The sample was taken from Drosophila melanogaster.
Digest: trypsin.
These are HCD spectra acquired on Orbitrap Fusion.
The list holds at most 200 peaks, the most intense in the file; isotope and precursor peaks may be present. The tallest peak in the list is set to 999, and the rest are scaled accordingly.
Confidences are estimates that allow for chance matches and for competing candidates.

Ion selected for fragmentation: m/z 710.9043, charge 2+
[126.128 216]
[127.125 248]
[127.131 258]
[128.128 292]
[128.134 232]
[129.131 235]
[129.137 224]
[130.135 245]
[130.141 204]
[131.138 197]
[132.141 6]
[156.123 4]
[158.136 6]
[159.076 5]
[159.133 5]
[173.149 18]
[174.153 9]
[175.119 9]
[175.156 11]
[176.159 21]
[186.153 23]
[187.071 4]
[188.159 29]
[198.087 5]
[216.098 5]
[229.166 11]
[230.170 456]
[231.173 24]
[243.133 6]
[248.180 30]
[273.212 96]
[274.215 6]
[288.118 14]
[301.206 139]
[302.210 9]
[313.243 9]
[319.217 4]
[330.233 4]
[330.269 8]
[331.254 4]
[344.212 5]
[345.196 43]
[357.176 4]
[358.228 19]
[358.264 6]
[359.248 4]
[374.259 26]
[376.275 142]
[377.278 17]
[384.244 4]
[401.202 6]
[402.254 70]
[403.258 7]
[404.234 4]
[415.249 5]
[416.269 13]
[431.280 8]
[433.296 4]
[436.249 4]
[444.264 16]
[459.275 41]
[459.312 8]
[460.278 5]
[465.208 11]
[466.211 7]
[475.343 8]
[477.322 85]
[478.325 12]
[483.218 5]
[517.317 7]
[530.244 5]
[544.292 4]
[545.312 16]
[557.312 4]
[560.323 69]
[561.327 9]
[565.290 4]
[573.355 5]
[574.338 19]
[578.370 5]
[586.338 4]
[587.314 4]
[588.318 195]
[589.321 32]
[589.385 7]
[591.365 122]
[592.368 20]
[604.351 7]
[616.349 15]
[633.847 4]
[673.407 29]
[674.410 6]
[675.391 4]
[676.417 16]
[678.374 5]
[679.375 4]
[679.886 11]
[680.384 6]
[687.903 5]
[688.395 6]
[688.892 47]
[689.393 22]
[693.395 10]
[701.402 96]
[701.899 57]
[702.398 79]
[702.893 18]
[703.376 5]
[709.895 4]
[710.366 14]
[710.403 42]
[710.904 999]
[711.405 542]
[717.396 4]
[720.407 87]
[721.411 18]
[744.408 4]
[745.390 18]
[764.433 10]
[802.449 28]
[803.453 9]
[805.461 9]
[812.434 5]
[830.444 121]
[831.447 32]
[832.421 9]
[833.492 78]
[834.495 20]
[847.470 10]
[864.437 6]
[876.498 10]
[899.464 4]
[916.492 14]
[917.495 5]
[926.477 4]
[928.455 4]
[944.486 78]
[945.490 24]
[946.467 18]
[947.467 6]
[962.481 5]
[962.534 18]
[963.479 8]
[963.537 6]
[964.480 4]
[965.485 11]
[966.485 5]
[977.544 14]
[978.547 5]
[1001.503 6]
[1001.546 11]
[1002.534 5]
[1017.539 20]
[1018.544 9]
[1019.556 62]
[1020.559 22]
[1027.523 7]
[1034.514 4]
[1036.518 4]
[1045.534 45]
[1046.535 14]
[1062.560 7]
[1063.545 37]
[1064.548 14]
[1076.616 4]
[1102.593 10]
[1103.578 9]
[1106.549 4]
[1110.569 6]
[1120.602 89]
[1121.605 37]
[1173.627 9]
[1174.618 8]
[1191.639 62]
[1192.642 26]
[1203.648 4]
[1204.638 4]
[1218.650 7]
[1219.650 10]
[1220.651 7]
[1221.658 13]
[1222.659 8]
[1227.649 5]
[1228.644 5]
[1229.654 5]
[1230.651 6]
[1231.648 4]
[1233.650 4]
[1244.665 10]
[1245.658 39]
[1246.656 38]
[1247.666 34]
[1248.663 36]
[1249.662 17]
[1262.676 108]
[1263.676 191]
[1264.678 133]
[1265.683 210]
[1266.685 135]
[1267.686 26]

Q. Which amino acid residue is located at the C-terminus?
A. Lysine (K).

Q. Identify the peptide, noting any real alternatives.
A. [TMT6plex]-ATGELENTK[TMT6plex]
P(correct): 99%

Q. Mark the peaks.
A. y1 at 376.28, y2 at 477.32, y3 at 591.37, y4 at 720.41, y5 at 833.49, y6 at 962.53, y7 at 1019.56, y8 at 1120.60, b1 at 301.21, b2 at 402.25, b3 at 459.28, b4 at 588.32, b5 at 701.40, b6 at 830.44, b7 at 944.49, b8 at 1045.53, y1-H2O at 358.26, y1-NH3 at 359.25, y2-H2O at 459.31, y3-H2O at 573.36, y3-NH3 at 574.34, y4-H2O at 702.40, y4-NH3 at 703.38, y7-H2O at 1001.55, y7-NH3 at 1002.53, y8-H2O at 1102.59, y8-NH3 at 1103.58, b2-H2O at 384.24, b6-H2O at 812.43, b7-H2O at 926.48, b8-H2O at 1027.52, a1 at 273.21, a2 at 374.26, a3 at 431.28, a4 at 560.32, a5 at 673.41, a6 at 802.45, a7 at 916.49, a8 at 1017.54, precursor++ at 710.90, internal TG at 159.08, internal GE at 187.07, internal NT-H2O at 198.09, internal NT at 216.10, internal EL at 243.13, internal TGE at 288.12, internal LEN at 357.18, internal TGEL at 401.20, cleaved tag at 230.17, reporter ion at 126.13, reporter ion at 127.13, reporter ion at 127.13, reporter ion at 128.13, reporter ion at 128.13, reporter ion at 129.13, reporter ion at 129.14, reporter ion at 130.14, reporter ion at 130.14, reporter ion at 131.14, reporter ion iso1 at 132.14, cleaved tag iso1 at 231.17, a1 iso1 at 274.22, b1 iso1 at 302.21, y1 iso1 at 377.28, b2 iso1 at 403.26, b3 iso1 at 460.28, y2 iso1 at 478.33, a4 iso1 at 561.33, b4 iso1 at 589.32, y3 iso1 at 592.37, a5 iso1 at 674.41, precursor++ iso1 at 711.41, y4 iso1 at 721.41, a6 iso1 at 803.45, b6 iso1 at 831.45, y5 iso1 at 834.50, a7 iso1 at 917.50, b7 iso1 at 945.49, y6 iso1 at 963.54, a8 iso1 at 1018.54, y7 iso1 at 1020.56, b8 iso1 at 1046.54, y8 iso1 at 1121.61
Probably co-isolated: [TMT6plex]-DVTAESNVK[TMT6plex]/2 at m/z 710.91, with b2 at 444.26, y2 at 475.34, b3 at 545.31, y3 at 589.39, b4 at 616.35, y4 at 676.42, b5 at 745.39, y5 at 805.46, b6 at 832.42, y6 at 876.50, b7 at 946.47, y7 at 977.54, y8 at 1076.62